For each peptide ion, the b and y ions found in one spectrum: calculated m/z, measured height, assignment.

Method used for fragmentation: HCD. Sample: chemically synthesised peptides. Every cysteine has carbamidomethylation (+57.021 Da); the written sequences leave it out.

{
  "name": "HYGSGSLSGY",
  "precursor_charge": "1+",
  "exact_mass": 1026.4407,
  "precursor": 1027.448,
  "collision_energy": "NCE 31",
  "peaks": [[182.081,8,"y1"],[239.103,4,"y2"],[301.130,100,"b2"],[326.135,11,"y3"],[358.151,17,"b3"],[439.219,7,"y4"],[445.183,15,"b4"],[502.204,17,"b5"],[589.237,26,"b6"],[702.321,27,"b7"],[727.326,18,"y8"],[789.353,15,"b8"],[846.374,14,"b9"],[890.389,15,"y9"]]
}

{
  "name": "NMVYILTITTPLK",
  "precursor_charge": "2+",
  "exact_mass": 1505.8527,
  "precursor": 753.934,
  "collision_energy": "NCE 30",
  "peaks": [[147.113,17,"y1"],[246.091,67,"b2"],[260.197,2,"y2"],[345.159,81,"b3"],[357.250,35,"y3"],[458.297,18,"y4"],[508.222,14,"b4"],[559.345,14,"y5"],[621.307,3,"b5"],[672.429,8,"y6"],[773.477,34,"y7"],[886.561,58,"y8"],[999.645,41,"y9"],[1162.708,100,"y10"],[1261.777,41,"y11"]]
}

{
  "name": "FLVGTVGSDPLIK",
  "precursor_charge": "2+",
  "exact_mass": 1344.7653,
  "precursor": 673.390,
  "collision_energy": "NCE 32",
  "peaks": [[147.113,7,"y1"],[260.197,12,"y2"],[261.160,100,"b2"],[360.228,8,"b3"],[373.281,1,"y3"],[414.745,2,"y8^2"],[417.250,3,"b4"],[470.334,98,"y4"],[518.297,4,"b5"],[585.361,4,"y5"],[672.393,8,"y6"],[729.414,70,"y7"],[828.483,30,"y8"],[929.530,15,"y9"],[986.552,73,"y10"],[1085.620,43,"y11"]]
}

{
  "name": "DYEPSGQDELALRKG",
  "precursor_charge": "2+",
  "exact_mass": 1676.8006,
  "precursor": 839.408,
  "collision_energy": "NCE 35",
  "peaks": [[204.134,7,"y2"],[279.098,46,"b2"],[360.235,19,"y3"],[408.140,9,"b3"],[473.319,15,"y4"],[543.799,10,"y10^2"],[544.357,26,"y5"],[587.315,16,"y11^2"],[635.841,100,"y12^2"],[657.441,20,"y6"],[700.362,4,"y13^2"],[781.894,7,"y14^2"],[786.483,34,"y7"],[901.510,26,"y8"],[1029.569,6,"y9"],[1086.590,22,"y10"],[1173.622,24,"y11"],[1270.675,55,"y12"]]
}